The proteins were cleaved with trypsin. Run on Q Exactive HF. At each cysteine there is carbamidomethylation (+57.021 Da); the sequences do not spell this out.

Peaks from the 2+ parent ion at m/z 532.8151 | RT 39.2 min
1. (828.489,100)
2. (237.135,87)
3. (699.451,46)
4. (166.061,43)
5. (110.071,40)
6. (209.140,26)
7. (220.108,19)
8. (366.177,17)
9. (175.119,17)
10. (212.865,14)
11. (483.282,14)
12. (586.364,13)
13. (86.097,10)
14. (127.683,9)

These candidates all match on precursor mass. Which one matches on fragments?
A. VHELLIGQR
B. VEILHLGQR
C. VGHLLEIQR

Candidate A: VHELLIGQR. Tally of matched b and y ions: 7 for A, 2 for B and 2 for C.

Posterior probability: 99%
Peak assignments:
y7: 828.489
b2: 237.135
y6: 699.451
imm. H: 110.071
a2: 209.140
b3: 366.177
y1: 175.119
y8++: 483.282
y5: 586.364
imm. L/I: 86.097